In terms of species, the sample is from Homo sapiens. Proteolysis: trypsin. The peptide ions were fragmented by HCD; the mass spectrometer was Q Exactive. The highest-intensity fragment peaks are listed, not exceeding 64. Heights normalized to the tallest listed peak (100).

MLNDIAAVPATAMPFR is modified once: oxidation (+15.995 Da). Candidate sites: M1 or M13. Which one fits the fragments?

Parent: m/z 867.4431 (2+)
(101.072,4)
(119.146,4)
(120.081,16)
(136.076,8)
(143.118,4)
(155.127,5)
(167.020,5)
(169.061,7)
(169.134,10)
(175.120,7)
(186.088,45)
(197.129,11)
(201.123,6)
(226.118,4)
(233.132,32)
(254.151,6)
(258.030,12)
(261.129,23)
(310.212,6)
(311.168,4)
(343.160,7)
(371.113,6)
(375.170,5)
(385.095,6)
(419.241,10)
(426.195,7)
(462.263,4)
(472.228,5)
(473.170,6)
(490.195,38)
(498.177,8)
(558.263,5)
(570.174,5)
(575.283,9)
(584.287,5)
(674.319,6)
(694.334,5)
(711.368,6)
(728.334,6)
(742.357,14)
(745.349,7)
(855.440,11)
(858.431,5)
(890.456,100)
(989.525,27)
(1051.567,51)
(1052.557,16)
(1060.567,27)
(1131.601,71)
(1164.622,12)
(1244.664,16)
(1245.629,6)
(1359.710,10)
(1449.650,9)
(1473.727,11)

It is M1, and not M13, that fits b4 at 490.195, y8 at 890.456 and y11 at 1131.601. It sits on M1: M(+15.99)LNDIAAVPATAMPFR.

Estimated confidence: confident, 99%
Peak identities: {"890.456": "y8", "1131.601": "y11", "490.195": "b4", "233.132": "a2", "989.525": "y9", "1060.567": "y10", "261.129": "b2", "120.081": "imm(F)", "197.129": "b2-CH4SO", "1359.710": "y13", "419.241": "y3", "343.160": "internal-LND", "745.349": "b7", "175.120": "y1", "674.319": "b6", "728.334": "b7-NH3", "473.170": "b4-NH3", "858.431": "prec-H2O++", "375.170": "b3"}